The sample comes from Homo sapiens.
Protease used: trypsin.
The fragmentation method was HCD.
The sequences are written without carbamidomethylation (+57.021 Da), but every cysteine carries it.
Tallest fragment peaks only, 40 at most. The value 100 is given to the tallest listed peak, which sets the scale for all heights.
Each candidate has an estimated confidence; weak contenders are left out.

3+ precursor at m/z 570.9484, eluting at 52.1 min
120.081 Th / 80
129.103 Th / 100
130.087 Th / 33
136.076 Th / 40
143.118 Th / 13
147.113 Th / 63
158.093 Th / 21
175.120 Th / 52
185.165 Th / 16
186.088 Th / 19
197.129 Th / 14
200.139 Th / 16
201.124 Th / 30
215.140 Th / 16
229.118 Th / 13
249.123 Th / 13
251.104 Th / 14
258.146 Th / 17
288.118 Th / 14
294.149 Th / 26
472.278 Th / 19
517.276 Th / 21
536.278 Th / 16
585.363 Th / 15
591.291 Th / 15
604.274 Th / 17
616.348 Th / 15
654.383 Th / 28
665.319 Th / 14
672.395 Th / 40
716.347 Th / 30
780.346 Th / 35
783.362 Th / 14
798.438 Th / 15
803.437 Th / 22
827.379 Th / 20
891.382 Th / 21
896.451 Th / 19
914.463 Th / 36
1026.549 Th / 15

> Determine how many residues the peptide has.
14 residues in total.

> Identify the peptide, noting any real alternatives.
KLTELSMQDEELM(ox)K
Confidence: almost certain, 99%

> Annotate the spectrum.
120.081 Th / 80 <?>
129.103 Th / 100 <y1-H2O>
130.087 Th / 33 <y1-NH3>
136.076 Th / 40 <?>
143.118 Th / 13 <?>
147.113 Th / 63 <y1>
158.093 Th / 21 <?>
175.120 Th / 52 <?>
185.165 Th / 16 <?>
186.088 Th / 19 <?>
197.129 Th / 14 <?>
200.139 Th / 16 <?>
201.124 Th / 30 <?>
215.140 Th / 16 <?>
229.118 Th / 13 <?>
249.123 Th / 13 <?>
251.104 Th / 14 <?>
258.146 Th / 17 <?>
288.118 Th / 14 <?>
294.149 Th / 26 <y2>
472.278 Th / 19 <b4>
517.276 Th / 21 <?>
536.278 Th / 16 <y4>
585.363 Th / 15 <b5>
591.291 Th / 15 <?>
604.274 Th / 17 <?>
616.348 Th / 15 <?>
654.383 Th / 28 <b6-H2O>
665.319 Th / 14 <y5>
672.395 Th / 40 <b6>
716.347 Th / 30 <y6-CH4SO>
780.346 Th / 35 <y6>
783.362 Th / 14 <y13-NH3++>
798.438 Th / 15 <?>
803.437 Th / 22 <b7>
827.379 Th / 20 <?>
891.382 Th / 21 <y7-NH3>
896.451 Th / 19 <?>
914.463 Th / 36 <b8-NH3>
1026.549 Th / 15 <?>

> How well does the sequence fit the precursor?
Error +1.0 ppm vs. calculated m/z 570.9478.

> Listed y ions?
y1, y2, y4, y5 and y6.

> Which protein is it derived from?
Mitochondrial import inner membrane translocase subunit Tim10 (TIMM10, P62072), residues 68 to 81.

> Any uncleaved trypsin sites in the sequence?
1 left uncut: after K1.